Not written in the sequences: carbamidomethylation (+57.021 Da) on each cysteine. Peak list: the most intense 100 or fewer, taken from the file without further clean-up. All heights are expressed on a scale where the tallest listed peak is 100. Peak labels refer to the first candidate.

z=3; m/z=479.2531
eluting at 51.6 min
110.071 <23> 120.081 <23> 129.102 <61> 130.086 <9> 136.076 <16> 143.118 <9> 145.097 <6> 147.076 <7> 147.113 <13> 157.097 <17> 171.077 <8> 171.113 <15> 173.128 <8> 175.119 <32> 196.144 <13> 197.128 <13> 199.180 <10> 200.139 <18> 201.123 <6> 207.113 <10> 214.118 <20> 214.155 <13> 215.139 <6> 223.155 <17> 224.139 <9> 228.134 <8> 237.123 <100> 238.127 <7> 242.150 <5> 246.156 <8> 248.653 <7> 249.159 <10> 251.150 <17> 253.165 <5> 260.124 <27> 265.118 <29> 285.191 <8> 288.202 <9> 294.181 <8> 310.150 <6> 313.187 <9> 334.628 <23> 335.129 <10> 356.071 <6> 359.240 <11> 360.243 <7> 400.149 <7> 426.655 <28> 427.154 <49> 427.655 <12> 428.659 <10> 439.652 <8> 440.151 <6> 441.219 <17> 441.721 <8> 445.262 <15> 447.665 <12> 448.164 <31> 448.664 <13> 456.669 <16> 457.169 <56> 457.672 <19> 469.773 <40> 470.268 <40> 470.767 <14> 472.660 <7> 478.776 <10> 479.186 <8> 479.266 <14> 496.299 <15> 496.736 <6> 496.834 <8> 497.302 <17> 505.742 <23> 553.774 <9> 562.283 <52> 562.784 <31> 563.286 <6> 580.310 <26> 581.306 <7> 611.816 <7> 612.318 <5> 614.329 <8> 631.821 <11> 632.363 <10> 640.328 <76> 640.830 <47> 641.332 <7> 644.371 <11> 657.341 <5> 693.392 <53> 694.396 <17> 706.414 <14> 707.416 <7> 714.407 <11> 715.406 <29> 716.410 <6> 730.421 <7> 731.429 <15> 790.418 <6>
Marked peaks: y1 +R 175.119, y4 +GGR 445.262, y6 +PD 657.341, y8^2 +SH 441.219, y9^2 +E 505.742, y10^2 +L 562.283, y11^2 +V 611.816, y12^2 +G 640.328, b1 +[Carbamyl]-I 157.097, b2 +G 214.118, b3 +V 313.187, y9-18^2 496.736, y10-17^2 553.774, y12-17^2 631.821, a1 129.102, a3 285.191, immonium H 110.071, y8^2 M+1 441.721, y10^2 M+1 562.784, y10^2 M+2 563.286, y11^2 M+1 612.318, y12^2 M+1 640.830, y12^2 M+2 641.332
Matches:
1. [Carbamyl]-IGVLESHPDGGRR (0.85)
Mods: carbamylation on the N-terminus | Elemental formula: C59H98N22O20 | Theoretical neutral mass: 1434.7328 Da | Precursor mass error: +3.3 ppm | Intensity explained: 29% | Bonds covered: 8 of 12 | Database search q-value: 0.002 | From protein: 40s ribosomal protein s19 (A0A0F7SGS6) | Protein positions: 108-120 | Protein's organism: Phaffia rhodozyma | Measured neutral mass: 1434.737 Da

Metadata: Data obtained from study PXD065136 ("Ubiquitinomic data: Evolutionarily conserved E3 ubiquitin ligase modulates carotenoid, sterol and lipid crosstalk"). The analysed material came from Phaffia rhodozyma. Recorded for this sample: strain: CBS 6938; genotype: wild type; material: cells; time: 12 h culture; extract: K-ε-GG ubiquitin remnant peptide enrichment. Cleaved with trypsin. The fragmentation method was HCD, and the measurements were made on Q Exactive HF-X.